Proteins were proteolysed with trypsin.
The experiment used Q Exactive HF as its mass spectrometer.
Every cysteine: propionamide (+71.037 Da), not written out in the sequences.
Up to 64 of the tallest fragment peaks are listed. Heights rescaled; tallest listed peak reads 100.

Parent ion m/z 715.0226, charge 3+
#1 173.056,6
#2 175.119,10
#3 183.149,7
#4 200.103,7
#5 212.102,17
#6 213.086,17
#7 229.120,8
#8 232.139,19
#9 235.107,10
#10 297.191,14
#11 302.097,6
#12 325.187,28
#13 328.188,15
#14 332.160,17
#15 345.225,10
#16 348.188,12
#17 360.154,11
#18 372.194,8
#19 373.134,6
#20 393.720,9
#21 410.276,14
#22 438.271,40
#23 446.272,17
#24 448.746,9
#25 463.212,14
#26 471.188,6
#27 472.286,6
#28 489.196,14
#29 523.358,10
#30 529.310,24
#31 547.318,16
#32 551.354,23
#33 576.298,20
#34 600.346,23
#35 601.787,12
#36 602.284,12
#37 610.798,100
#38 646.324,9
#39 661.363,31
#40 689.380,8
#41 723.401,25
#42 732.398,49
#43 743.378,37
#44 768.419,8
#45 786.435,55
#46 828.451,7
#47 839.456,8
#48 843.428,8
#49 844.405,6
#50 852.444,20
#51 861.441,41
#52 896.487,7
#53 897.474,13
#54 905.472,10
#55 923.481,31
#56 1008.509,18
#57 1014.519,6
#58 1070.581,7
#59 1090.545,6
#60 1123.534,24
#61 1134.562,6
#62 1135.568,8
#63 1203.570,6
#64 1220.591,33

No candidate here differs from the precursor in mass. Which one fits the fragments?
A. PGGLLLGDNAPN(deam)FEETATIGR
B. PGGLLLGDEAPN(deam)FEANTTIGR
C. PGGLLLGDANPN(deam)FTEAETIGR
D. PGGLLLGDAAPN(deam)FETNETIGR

PGGLLLGDEAPN(deam)FEANTTIGR, choice B. Matched b and y ions per candidate: 9 for A, 20 for B, 9 for C and 9 for D.

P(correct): 0.99
Assigned peaks:
173.056 → GD internal
175.119 → y1
212.102 → b3
213.086 → PN(deam) internal
232.139 → y2
297.191 → a4
302.097 → GDE internal
325.187 → b4
345.225 → y3
360.154 → PN(deam)F internal
373.134 → GDEA internal
410.276 → a5
438.271 → b5
446.272 → y4
489.196 → PN(deam)FE internal
523.358 → a6
529.310 → y5-H2O
547.318 → y5
551.354 → b6
601.787 → y11-H2O++
602.284 → y11-NH3++
610.798 → y11++
661.363 → y6
723.401 → b8
732.398 → y7
843.428 → y8-H2O
852.444 → b9
861.441 → y8
905.472 → b10-H2O
923.481 → b10
1008.509 → y9
1123.534 → y10
1135.568 → b12
1203.570 → y11-NH3
1220.591 → y11